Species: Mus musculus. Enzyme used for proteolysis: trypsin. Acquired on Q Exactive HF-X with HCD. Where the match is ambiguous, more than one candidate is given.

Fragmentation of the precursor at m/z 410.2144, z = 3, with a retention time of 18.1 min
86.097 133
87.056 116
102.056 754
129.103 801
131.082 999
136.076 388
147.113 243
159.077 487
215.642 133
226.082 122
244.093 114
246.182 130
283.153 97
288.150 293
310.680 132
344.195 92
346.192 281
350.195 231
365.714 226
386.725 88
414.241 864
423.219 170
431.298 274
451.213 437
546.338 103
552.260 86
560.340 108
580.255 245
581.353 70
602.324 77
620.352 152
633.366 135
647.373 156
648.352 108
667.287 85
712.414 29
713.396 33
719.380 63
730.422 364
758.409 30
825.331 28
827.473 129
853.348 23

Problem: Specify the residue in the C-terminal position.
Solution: K, lysine.

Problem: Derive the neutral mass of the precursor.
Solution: That works out to 1227.621 Da: (m/z − 1.00728) × 3.

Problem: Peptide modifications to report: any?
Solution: No, none.

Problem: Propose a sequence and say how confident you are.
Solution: SAENPPSGSVRK (99%)

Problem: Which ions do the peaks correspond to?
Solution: y1 at 147.113; y5 at 546.338; y6 at 633.366; y7 at 730.422; y7++ at 365.714; y8 at 827.473; y8++ at 414.241; b2 at 159.077; y1-H2O at 129.103; y7-H2O at 712.414; y7-NH3 at 713.396; a2 at 131.082; immonium N at 87.056; immonium E at 102.056

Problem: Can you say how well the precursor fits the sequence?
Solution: The error is +0.5 ppm relative to the theoretical m/z of 410.2142.

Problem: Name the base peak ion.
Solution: At m/z 131.082: a2, corresponding to the first 2 residues (SA), charge 1+, minus CO.

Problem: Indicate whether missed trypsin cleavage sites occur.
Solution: The missed-cleavage count is 1, with no cut after R11.